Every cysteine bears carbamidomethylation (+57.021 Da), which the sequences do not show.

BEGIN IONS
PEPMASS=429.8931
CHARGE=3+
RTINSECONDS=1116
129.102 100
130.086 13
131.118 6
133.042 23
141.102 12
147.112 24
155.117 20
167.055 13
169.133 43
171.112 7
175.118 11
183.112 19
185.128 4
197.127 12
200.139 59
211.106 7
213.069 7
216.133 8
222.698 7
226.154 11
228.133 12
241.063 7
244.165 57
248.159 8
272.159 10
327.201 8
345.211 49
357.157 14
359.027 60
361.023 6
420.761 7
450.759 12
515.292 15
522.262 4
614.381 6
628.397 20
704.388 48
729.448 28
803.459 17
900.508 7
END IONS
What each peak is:
y1 +K 147.112
y2 +T 248.159
y3 +P 345.211
y7 704.388
y8 +V 803.459
y9 +P 900.508
y9 2+ 450.759
b2 +NL 228.133
y1-H2O 129.102
y1-NH3 130.086
y3-H2O 327.201
y5-NH3 2+ 272.159
y10-NH3 2+ 522.262
b2-NH3 211.106
a2 200.139
int(CPV) 357.157
imm C(cam) 133.042
Possible identities:
  NLCPVGSSKPTK	0.99
Modified residues: only the fixed ones | Molecular formula: C54H94N16O18S | Precursor error: -6.0 ppm | Explained intensity: 52% | Backbone bonds with an ion: 7 of 11 | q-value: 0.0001 | Source protein: Protein strawberry notch homolog 1 (Sbno1, Q689Z5) | Position in protein: 441-452 | Species: Mus musculus | Order not fixed by the main ion series: N1-L2, G6-K9

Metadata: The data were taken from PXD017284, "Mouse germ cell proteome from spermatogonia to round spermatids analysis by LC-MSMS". Sampled organism(s): Mus musculus. Sample conditions: material: male germ cells; fraction: fraction 5. Proteolysis was carried out with trypsin. Fragmentation: HCD; instrument: Q Exactive HF.